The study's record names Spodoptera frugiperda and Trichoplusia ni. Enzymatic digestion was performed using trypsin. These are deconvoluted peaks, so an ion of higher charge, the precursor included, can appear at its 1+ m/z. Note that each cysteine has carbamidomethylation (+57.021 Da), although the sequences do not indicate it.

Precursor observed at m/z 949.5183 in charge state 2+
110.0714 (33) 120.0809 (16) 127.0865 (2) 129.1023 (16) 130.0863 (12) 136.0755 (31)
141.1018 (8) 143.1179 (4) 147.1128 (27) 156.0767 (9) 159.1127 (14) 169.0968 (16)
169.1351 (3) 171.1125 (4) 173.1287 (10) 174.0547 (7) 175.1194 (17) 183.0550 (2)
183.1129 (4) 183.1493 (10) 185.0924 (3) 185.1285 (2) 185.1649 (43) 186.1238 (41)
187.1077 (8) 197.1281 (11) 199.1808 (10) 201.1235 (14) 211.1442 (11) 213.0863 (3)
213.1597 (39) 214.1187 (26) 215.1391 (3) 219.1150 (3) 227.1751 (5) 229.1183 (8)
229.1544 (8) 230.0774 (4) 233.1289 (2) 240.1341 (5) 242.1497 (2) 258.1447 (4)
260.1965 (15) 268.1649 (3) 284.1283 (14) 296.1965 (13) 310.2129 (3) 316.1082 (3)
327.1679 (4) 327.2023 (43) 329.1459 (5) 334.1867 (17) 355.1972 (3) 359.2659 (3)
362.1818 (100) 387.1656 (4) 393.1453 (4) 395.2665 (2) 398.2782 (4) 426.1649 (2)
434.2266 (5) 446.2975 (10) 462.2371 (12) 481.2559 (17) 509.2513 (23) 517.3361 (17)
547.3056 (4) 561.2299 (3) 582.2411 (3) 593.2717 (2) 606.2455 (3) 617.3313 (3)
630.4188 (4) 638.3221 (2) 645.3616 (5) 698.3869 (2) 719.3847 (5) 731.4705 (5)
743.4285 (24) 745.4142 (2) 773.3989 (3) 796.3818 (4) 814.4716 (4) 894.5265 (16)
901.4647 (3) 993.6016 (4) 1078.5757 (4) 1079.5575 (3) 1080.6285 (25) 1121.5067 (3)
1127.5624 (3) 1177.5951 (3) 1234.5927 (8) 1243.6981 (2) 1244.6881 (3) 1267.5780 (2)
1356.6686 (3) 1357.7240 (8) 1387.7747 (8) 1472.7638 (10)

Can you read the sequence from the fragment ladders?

Neutral mass 1897.022 Da (precursor m/z 949.5183, 2+).

The y series is read from the C-terminus and starts from water plus a proton (19.018):
y1 147.1128: +128.0950 = K
y2 260.1965: +113.0837 = L/I
y3 359.2659: +99.0694 = V
y4 446.2975: +87.0316 = S
y5 517.3361: +71.0386 = A
y6 630.4188: +113.0827 = L/I
y7 731.4705: +101.0517 = T
y8 894.5265: +163.0560 = Y
y9 993.6016: +99.0751 = V
y10 1080.6285: +87.0269 = S
y11 1243.6981: +163.0696 = Y
y12 1357.7240: +114.0259 = N
y13 1472.7638: +115.0398 = D
Remaining mass between the last y ion and MH+: 425.27 = residues left unassigned

The b series is read from the N-terminus and starts from a proton (1.007):
b2 213.1597: +212.1524 = perhaps L/I + V (order unknown)
b3 327.2023: +114.0426 = N

Between the cleavages of b 327.2023 and y 1472.7638, by the precursor mass: 99.07 = V

Result: [212.1524]NVDNYSVYTLASVLK, incomplete where a mass is shown. Any L could be I.

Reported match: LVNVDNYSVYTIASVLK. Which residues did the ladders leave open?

LV weighs 212.152, for the gap of 212.1524.
Its calculated mass is 1897.020 Da, and the precursor gives 1897.022.

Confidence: 99%
Fragment matches: 129.1023 is y1-H2O, 130.0863 is y1-NH3, 136.0755 is Y immonium, 147.1128 is y1, 185.1649 is a2, 213.1597 is b2, 240.1341 is int(ASV-H2O), 258.1447 is int(ASV), 260.1965 is y2, 327.2023 is b3, 329.1459 is int(NVD), 359.2659 is y3, 446.2975 is y4, 517.3361 is y5, 630.4188 is y6, 638.3221 is b6-NH3, 731.4705 is y7, 894.5265 is y8, 993.6016 is y9, 1080.6285 is y10, 1243.6981 is y11, 1357.7240 is y12, 1472.7638 is y13